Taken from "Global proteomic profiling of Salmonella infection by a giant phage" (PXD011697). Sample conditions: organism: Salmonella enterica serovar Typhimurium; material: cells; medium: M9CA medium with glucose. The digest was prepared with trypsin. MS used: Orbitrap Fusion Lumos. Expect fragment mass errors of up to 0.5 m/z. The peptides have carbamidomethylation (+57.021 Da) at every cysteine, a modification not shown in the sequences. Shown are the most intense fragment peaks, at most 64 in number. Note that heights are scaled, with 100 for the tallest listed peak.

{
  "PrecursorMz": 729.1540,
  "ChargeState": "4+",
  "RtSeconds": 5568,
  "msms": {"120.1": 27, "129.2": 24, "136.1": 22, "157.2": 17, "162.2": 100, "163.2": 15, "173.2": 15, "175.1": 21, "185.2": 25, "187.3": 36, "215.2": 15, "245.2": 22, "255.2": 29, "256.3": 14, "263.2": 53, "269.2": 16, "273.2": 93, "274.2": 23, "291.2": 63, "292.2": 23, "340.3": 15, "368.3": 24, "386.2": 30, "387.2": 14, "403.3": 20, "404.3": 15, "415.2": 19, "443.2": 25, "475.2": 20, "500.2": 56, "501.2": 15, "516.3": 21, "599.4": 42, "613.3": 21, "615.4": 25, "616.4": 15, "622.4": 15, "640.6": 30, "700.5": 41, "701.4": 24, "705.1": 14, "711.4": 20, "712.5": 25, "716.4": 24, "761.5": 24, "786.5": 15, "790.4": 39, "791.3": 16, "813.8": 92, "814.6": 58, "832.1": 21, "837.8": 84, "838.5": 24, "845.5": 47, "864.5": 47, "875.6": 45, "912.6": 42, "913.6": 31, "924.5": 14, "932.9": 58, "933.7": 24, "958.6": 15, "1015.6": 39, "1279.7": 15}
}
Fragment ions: y1 +R (175.1) | y5 (599.4) | y6 +T (700.5) | y8 +VL (912.6) | y12 (1279.7) | y12^2 (640.6) | y16^2 (864.5) | y17^2 +H (932.9) | y17^3 (622.4) | y21^3 (761.5) | y22^3 +S (790.4) | y24^3 +AA (837.8) | y25^3 +I (875.6) | b2 +(+42.01)-FT (291.2) | b4 +IA (475.2) | b24^3 (838.5) | y1-H2O (157.2) | b2-H2O (273.2) | b3-H2O (386.2) | b6-H2O (615.4) | a1 (162.2) | a2 (263.2) | y23^3 or y7 (813.8) | immonium F (120.1) | immonium Y (136.1) | y6 M+1 (701.4) | y8 M+1 (913.6)
Possible peptides:
#1 (+42.01)-FTIAASFGNVHGVYKPGNVVLTPTILR (confidence 0.75)
Observed mass: 2912.587 Da